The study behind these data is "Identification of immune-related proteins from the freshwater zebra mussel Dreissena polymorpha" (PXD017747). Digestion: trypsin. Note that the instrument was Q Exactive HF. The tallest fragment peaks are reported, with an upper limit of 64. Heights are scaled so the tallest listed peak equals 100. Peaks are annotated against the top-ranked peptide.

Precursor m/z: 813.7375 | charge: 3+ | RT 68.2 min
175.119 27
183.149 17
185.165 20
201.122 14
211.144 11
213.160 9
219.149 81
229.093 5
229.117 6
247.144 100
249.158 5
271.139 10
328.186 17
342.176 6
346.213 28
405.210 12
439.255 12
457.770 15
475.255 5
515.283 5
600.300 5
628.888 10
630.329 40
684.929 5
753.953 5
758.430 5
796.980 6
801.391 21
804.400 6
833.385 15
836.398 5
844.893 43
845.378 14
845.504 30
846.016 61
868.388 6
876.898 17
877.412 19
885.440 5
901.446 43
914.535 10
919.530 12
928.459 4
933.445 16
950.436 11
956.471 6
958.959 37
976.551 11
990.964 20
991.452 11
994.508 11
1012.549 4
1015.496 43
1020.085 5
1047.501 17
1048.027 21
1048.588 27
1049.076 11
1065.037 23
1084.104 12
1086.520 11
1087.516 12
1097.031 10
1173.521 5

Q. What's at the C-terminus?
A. Arginine (R).

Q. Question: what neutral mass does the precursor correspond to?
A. A neutral mass of 2438.191 Da follows from (m/z − 1.00728) × 3.

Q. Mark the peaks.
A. 247.144 -> b2, 219.149 -> a2, 901.446 -> y16-CH4SO^2, 1015.496 -> y18-CH4SO^2, 630.329 -> y10^2, 958.959 -> y17-CH4SO^2, 346.213 -> b3, 175.119 -> y1, 1065.037 -> y19-CH4SO^2, 801.391 -> y14-CH4SO^2, 990.964 -> y17^2, 328.186 -> internal-VLD, 1047.501 -> y18^2, 876.898 -> y15^2, 933.445 -> y16^2, 833.385 -> y14^2, 457.770 -> y7^2, 914.535 -> y7, 1097.031 -> y19^2, 868.388 -> y15-NH3^2, 758.430 -> y6, 515.283 -> y8^2, 475.255 -> internal-FVLD

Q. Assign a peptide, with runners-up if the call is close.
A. VFVLDISGSM[Oxidation]N[Deamidated]TEDRIGHLYR - 0.98

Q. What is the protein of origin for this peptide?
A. VWFA domain-containing protein (DPMN_143807, A0A9D4JKC9), residues 307 to 327.

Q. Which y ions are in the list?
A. y1, y6, y7, y8, y10, y14, y15, y16, y17, y18 and y19.

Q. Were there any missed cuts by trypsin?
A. 1, namely after R15.